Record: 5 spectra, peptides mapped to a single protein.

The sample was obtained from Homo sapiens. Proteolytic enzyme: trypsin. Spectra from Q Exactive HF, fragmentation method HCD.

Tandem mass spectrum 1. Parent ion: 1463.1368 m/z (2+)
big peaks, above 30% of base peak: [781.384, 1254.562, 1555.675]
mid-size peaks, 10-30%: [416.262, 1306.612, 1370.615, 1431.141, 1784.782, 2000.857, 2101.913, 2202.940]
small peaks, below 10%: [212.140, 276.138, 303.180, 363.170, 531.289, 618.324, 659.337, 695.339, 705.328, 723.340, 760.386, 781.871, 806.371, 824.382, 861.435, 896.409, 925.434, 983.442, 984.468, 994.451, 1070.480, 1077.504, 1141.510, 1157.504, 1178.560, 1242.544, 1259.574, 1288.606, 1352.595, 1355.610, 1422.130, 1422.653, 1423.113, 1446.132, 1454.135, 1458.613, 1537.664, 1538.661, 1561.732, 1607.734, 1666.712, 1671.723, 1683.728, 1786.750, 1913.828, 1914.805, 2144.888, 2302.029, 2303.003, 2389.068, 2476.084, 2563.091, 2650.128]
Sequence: M(ox)KSSSSVTTSETQPCTPSSSDYSDLQR
P(correct): 0.99
Ions assigned:
212.140,b2-64
276.138,b2
303.180,y2
363.170,b3
416.262,y3
531.289,y4
618.324,y5
659.337,b7-64
695.339,a7
705.328,b7-18
723.340,b7
760.386,b8-64
781.384,y6
806.371,b8-18
824.382,b8
861.435,b9-64
896.409,y7
925.434,b9
983.442,y8
994.451,b10-18
1070.480,y9
1077.504,b11-64
1141.510,b11
1157.504,y10
1178.560,b12-64
1242.544,b12
1254.562,y11
1306.612,b13-64
1352.595,b13-18
1355.610,y12
1370.615,b13
1431.141,prec-64(2+)
1454.135,prec-18(2+)
1458.613,y13
1537.664,y14-18
1538.661,y14-17
1555.675,y14
1607.734,b16-64
1666.712,y15-17
1671.723,b16
1683.728,y15
1784.782,y16
1913.828,y17
2000.857,y18
2101.913,y19
2144.888,b21
2202.940,y20
2302.029,y21
2389.068,y22
2476.084,y23
2563.091,y24
2650.128,y25

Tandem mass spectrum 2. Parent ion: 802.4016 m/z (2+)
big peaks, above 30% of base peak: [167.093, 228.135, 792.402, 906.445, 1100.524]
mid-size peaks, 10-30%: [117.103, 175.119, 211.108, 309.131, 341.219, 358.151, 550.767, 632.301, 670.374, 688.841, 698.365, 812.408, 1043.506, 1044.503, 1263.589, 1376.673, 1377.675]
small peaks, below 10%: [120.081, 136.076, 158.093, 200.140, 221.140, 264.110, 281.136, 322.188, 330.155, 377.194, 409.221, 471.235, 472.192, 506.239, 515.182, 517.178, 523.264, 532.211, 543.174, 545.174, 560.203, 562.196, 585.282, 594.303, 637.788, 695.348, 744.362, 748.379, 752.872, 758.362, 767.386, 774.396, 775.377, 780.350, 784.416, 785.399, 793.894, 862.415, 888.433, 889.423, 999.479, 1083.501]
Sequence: VQIYH(cam)NPTANSFR
P(correct): 0.90
Ions assigned:
120.081,Imm-F
136.076,Imm-Y
158.093,y1-17
175.119,y1
200.140,a2
211.108,b2-17
228.135,b2
281.136,int(H(cam)N-28)
309.131,int(H(cam)N)
322.188,y2
330.155,int(YH(cam)-28)
341.219,b3
358.151,int(YH(cam))
409.221,y3
471.235,int(IYH(cam))
472.192,int(YH(cam)N)
506.239,y4-17
523.264,y4
550.767,y9(2+)
585.282,int(IYH(cam)N)
594.303,y5
632.301,y10(2+)
670.374,a5
688.841,y11(2+)
695.348,y6
698.365,b5
744.362,y12-17(2+)
752.872,y12(2+)
774.396,y7-18
775.377,y7-17
784.416,a6
792.402,y7
793.894,prec-17(2+)
812.408,b6
888.433,y8-18
889.423,y8-17
906.445,y8
1083.501,y9-17
1100.524,y9
1263.589,y10
1376.673,y11
1377.675,y11 iso1

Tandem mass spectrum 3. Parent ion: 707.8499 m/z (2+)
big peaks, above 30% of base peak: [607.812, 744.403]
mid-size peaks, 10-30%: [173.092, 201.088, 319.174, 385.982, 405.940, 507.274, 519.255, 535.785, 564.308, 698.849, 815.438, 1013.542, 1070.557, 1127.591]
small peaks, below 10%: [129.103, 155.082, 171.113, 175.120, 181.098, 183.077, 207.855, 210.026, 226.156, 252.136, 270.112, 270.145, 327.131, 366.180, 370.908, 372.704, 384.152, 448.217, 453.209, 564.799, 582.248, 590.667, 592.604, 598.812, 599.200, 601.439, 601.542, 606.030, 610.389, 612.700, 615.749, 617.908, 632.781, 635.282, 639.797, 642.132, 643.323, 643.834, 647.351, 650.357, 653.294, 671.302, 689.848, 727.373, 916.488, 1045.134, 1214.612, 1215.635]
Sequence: EASGGPTAPKAESGR
P(correct): 0.99
Ions assigned:
155.082,int(GP)
173.092,a2
175.120,y1
183.077,b2-18
201.088,b2
226.156,int(PK)
252.136,int(PTA-18)
270.112,b3-18
270.145,int(PTA)
319.174,y3
327.131,b4-18
372.704,y7(2+)
384.152,b5-18
448.217,y4
507.274,y10(2+)
519.255,y5
535.785,y11(2+)
582.248,b7-18
598.812,y13-18(2+)
607.812,y13(2+)
647.351,y6
653.294,b8-18
671.302,b8
698.849,prec-18(2+)
727.373,y7-17
744.403,y7
815.438,y8
916.488,y9
1013.542,y10
1070.557,y11
1127.591,y12
1214.612,y13

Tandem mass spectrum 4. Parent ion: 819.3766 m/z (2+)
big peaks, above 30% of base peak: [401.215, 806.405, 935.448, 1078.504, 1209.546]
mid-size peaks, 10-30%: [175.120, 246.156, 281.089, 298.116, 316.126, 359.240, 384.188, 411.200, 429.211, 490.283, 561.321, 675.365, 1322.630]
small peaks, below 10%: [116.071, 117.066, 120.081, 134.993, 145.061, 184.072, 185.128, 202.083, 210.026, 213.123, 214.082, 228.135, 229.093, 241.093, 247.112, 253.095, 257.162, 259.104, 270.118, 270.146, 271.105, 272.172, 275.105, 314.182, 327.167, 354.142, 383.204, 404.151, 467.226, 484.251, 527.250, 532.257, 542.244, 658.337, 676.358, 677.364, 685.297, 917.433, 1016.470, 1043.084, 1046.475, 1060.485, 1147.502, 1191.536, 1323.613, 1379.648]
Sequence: SGGGGLME(me)EMNAMLAR
P(correct): 0.90
Ions assigned:
117.066,a2
145.061,b2
175.120,y1
184.072,b3-18
185.128,int(LA)
202.083,b3
228.135,int(GGL)
229.093,int(GGGG)
241.093,b4-18
246.156,y2
247.112,int(ME(me)-28)
259.104,b4
275.105,int(ME(me))
298.116,b5-18
316.126,b5
359.240,y3
401.215,a6
404.151,int(ME(me)E)
411.200,b6-18
429.211,b6
490.283,y4
542.244,b7-18
561.321,y5
658.337,y6-17
675.365,y6
685.297,b8-18
806.405,y7
917.433,y8-18
935.448,y8
1078.504,y9
1191.536,y10-18
1209.546,y10
1322.630,y11
1379.648,y12

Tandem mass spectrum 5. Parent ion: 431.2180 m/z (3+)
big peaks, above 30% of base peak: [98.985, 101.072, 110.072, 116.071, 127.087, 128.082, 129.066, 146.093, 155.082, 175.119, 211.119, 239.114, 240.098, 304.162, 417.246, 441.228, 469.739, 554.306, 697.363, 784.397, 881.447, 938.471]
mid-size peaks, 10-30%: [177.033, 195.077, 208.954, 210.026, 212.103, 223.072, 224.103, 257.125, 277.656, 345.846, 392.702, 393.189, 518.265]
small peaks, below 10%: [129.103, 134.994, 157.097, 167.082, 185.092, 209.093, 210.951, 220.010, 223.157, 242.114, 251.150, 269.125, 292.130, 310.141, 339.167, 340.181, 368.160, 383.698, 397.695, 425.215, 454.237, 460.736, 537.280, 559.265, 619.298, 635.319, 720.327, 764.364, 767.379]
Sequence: QQPGPSE(me)HIER
P(correct): 0.90
Ions assigned:
101.072,a1
110.072,Imm-H
127.087,int(PG-28)
155.082,int(PG)
157.097,int(PS-28)
167.082,int(PS-18)
175.119,y1
185.092,int(PS)
223.157,int(HI-28)
224.103,int(GPS-18)
239.114,b2-18
240.098,b2-17
242.114,int(GPS)
251.150,int(HI)
257.125,b2
277.656,y4(2+)
304.162,y2
339.167,int(PGPS)
340.181,y5-18(2+)
345.846,y9(3+)
383.698,y6-18(2+)
392.702,y6(2+)
393.189,b4-18
417.246,y3
425.215,prec-18(3+)
441.228,y7(2+)
460.736,y8-18(2+)
469.739,y8(2+)
518.265,y9(2+)
537.280,y4-17
554.306,y4
559.265,b10(2+)
697.363,y5
720.327,b7-18
784.397,y6
881.447,y7
938.471,y8

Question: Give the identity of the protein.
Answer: Vasodilator-stimulated phosphoprotein (VASP, P50552).

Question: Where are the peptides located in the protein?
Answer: VQIYHNPTANSFR (36-48), QQPGPSEHIER (144-154), EASGGPTAPKAESGR (243-257), SGGGGLMEEMNAMLAR (258-273), MKSSSSVTTSETQPCTPSSSDYSDLQR (320-346).

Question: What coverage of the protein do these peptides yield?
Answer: 82 of 380 residues (22%).